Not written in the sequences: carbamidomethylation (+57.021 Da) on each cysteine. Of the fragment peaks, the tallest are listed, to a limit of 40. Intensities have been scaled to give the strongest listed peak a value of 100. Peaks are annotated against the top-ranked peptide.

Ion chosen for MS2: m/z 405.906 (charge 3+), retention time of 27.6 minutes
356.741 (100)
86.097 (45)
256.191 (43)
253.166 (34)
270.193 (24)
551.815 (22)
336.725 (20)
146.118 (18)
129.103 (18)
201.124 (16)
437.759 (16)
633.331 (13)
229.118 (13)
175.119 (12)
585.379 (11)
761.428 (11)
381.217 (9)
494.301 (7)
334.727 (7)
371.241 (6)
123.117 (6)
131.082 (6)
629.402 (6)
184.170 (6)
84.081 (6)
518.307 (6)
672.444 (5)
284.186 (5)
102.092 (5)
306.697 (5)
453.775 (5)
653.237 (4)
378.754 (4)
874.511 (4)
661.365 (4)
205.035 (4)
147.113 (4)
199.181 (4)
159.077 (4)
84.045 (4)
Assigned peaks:
- Imm-Q-17, 84.045
- Imm-K-17, 84.081
- Imm-L/I, 86.097
- y1, 175.119
- a2, 201.124
- b2, 229.118
- y6^2+, 381.217
- y7^2+, 437.759
- y8^2+, 494.301
- y4, 518.307
- y9^2+, 551.815
- y5, 633.331
- y6, 761.428
- y7, 874.511
Candidate sequences:
- IDILKDSQKR	confident, 99%
Modifications: none
Matched intensity: 34%
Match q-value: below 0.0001
From protein: Extrinsic protein in photosystem II (Esi_0099_0089, D8LUC2)
Precursor neutral mass: 1214.696 Da
Stretches of unproven order: S7-K9

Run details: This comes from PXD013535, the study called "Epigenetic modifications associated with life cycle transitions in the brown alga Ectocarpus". The sample was obtained from Ectocarpus siliculosus. Sample conditions: strain: Ec32; material: histones from isolated nuclei; extract: acid-extracted histones, SDS-PAGE gel band, protease digest. The peptides result from digestion with trypsin. The peptide ions were fragmented by HCD; the mass spectrometer was Q Exactive HF-X.